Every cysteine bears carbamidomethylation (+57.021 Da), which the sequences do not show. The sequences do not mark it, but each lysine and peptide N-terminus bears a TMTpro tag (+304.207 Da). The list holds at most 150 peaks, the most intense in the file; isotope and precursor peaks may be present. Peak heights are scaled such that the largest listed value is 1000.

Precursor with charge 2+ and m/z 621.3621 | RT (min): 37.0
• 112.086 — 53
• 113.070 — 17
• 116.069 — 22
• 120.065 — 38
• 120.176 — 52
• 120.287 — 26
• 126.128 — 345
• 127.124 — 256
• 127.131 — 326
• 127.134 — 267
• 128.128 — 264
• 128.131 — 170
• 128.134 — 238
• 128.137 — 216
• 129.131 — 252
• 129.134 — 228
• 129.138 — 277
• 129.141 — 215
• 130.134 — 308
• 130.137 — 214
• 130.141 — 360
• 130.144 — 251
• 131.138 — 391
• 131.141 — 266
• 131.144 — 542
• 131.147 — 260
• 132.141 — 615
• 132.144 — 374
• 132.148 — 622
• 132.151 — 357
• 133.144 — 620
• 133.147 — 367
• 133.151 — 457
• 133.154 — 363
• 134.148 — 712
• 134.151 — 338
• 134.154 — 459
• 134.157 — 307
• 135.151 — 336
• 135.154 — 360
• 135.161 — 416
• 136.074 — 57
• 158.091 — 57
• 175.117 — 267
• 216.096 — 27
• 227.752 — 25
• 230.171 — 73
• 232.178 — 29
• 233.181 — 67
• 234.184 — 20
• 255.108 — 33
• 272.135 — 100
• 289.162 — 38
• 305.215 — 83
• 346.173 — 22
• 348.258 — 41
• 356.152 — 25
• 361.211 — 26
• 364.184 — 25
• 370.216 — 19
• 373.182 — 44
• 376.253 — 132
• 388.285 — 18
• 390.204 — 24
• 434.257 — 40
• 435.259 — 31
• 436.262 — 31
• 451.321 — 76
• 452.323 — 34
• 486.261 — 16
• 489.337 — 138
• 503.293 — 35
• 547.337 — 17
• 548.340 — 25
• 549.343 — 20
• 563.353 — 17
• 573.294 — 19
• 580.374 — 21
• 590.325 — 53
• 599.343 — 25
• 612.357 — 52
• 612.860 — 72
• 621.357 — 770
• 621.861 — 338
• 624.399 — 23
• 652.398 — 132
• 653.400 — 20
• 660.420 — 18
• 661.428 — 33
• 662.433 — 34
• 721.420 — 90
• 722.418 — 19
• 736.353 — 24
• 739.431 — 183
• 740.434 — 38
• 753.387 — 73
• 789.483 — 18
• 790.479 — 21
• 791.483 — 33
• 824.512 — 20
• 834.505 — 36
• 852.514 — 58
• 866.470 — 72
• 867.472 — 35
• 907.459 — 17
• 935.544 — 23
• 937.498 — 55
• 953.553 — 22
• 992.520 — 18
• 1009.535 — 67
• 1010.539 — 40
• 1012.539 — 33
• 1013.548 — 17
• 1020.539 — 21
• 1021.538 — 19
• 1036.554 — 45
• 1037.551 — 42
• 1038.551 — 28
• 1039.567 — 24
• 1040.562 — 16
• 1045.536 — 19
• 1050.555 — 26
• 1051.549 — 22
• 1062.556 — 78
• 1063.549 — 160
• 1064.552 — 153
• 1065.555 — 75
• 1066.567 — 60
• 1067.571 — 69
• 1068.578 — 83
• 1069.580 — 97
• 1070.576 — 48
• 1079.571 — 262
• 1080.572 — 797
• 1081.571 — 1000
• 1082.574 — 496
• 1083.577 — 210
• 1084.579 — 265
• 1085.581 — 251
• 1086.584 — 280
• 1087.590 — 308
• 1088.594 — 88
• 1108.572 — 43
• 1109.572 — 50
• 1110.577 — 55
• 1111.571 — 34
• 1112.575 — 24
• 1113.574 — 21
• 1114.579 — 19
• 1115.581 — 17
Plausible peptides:
* ALYSLTNR, probability 99%
Mods: only the fixed ones
Calculated mass: 1240.7100 Da
Intensity explained: 70%
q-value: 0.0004
Protein match: Lipid droplet-associated hydrolase (LDAH, Q9H6V9)
Protein positions: 66-73
What each peak is:
- y1, 175.117
- y2, 289.162
- y3, 390.204
- y4, 503.293
- y5, 590.325
- y6, 753.387
- y7, 866.470
- b1, 376.253
- b2, 489.337
- b3, 652.398
- b4, 739.431
- b5, 852.514
- b6, 953.553
- y1-NH3, 158.091
- y2-NH3, 272.135
- y3-NH3, 373.182
- y4-NH3, 486.261
- y5-NH3, 573.294
- y6-NH3, 736.353
- b4-H2O, 721.420
- b5-H2O, 834.505
- b6-H2O, 935.544
- a1, 348.258
- a3, 624.399
- precursor-H2O²⁺, 612.357
- precursor²⁺, 621.357
- int(LYS-H2O), 346.173
- int(LYS), 364.184
- Imm-R-NH3, 112.086
- Imm-Y, 136.074
- cleaved tag, 305.215
- tag reporter, 126.128
- tag reporter, 127.124
- tag reporter, 127.131
- tag reporter, 127.134
- tag reporter, 128.128
- tag reporter, 128.131
- tag reporter, 128.134
- tag reporter, 128.137
- tag reporter, 129.131
- tag reporter, 129.134
- tag reporter, 129.138
- tag reporter, 129.141
- tag reporter, 130.134
- tag reporter, 130.137
- tag reporter, 130.141
- tag reporter, 130.144
- tag reporter, 131.138
- tag reporter, 131.141
- tag reporter, 131.144
- tag reporter, 131.147
- tag reporter, 132.141
- tag reporter, 132.144
- tag reporter, 132.148
- tag reporter, 132.151
- tag reporter, 133.144
- tag reporter, 133.147
- tag reporter, 133.151
- tag reporter, 133.154
- tag reporter, 134.148
- tag reporter, 134.151
- tag reporter, 134.154
- tag reporter, 134.157
- tag reporter, 135.151
- tag reporter, 135.154
- tag reporter, 135.161
- precursor-H2O²⁺ isotope, 612.860
- precursor²⁺ isotope, 621.861
- b3 isotope, 653.400
- b4-H2O isotope, 722.418
- b4 isotope, 740.434
- y7 isotope, 867.472

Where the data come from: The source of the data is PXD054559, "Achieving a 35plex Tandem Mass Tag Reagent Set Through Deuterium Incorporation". This sample is of Homo sapiens origin. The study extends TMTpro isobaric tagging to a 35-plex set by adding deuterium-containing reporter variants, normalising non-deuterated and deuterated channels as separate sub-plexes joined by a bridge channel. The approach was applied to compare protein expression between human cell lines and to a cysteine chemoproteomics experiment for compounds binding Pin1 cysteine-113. Experimental condition: material: cells. The digestion used trypsin. Ions fragmented via HCD.